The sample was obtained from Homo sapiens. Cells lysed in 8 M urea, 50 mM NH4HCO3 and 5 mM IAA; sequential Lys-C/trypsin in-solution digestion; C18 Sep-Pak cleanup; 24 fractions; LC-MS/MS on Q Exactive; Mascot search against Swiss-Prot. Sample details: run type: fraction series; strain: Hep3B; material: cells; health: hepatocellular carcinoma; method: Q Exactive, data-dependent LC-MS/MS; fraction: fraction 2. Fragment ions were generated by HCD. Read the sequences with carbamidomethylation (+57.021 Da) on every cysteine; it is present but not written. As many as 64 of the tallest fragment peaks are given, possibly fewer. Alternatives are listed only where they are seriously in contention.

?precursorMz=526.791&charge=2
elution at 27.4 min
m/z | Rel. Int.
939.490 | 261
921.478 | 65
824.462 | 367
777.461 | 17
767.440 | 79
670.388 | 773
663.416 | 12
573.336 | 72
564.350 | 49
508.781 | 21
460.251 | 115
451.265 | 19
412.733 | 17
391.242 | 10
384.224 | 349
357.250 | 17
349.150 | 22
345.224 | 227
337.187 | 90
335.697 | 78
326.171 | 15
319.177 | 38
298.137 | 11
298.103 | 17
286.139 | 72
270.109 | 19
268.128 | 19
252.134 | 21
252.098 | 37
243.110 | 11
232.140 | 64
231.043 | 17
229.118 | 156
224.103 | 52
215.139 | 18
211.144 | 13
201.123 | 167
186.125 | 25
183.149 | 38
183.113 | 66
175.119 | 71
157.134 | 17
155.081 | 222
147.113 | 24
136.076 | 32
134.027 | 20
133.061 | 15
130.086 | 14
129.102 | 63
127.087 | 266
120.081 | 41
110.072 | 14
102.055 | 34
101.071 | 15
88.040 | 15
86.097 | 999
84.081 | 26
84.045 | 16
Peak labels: 175.119 [y1], 232.140 [y2], 345.224 [y3], 460.251 [y4], 573.336 [y5], 670.388 [y6], 335.697 [y6²⁺], 767.440 [y7], 384.224 [y7²⁺], 824.462 [y8], 412.733 [y8²⁺], 939.490 [y9], 229.118 [b2], 286.139 [b3], 921.478 [y9-H2O], 268.128 [b3-H2O], 201.123 [a2], 127.087 [int(GP-CO)], 155.081 [int(GP)], 183.149 [int(PI-CO)], 211.144 [int(PI)], 252.134 [int(GPP)], 270.109 [int(DGP)], 326.171 [int(PID)], 86.097 [imm(L/I)], 88.040 [imm(D)]
Sequence: IDGPPIDIGR
Est. probability: 0.99
Share of listed intensity explained: 84%
Cleavages seen: 9 of 9
Protein match: Cation-independent mannose-6-phosphate receptor (IGF2R, P11717)
Location: 1717-1726
Taxon: Homo sapiens